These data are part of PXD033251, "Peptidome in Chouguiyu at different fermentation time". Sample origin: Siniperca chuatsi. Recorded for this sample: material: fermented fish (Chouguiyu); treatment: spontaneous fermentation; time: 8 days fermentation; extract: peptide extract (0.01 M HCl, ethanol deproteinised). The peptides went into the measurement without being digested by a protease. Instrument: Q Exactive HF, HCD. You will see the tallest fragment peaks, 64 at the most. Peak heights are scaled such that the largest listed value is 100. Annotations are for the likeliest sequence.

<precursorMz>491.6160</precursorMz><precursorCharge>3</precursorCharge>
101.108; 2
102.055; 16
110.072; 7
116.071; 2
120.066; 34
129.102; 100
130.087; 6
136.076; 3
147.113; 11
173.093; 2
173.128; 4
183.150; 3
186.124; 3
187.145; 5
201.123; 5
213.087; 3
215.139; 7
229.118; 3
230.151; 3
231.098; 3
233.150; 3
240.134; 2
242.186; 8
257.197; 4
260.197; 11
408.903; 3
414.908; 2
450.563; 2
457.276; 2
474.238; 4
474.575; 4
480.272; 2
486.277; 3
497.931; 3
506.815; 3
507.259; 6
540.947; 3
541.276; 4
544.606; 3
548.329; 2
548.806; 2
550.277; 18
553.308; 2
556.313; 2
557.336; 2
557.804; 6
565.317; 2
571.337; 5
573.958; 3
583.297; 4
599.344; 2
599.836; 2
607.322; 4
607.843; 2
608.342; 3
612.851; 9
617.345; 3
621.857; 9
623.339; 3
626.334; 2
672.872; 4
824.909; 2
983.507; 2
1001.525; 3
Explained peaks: 147.11 = y1+ | 260.20 = y2+ | 617.35 = y5+ | 623.34 = y11++ | 672.87 = y12++ | 599.34 = b6+ | 607.32 = b11++ | 129.10 = y1-H2O+ | 130.09 = y1-NH3+ | 242.19 = y2-H2O+ | 101.11 = a1+ | 257.20 = a3+ | 102.06 = imm E
Suggested sequence: KVGKADKEIEDLK (90%)
PTMs: none; Formula: C64H113N17O22; Monoisotopic mass: 1471.8246 Da; Intensity explained: 44%; Protein match: Troponin I (B9VJM2); Protein positions: 81-93; Measured neutral mass: 1471.826 Da; Residues the ladder does not order: G3-D6, K7-E8, I9-D11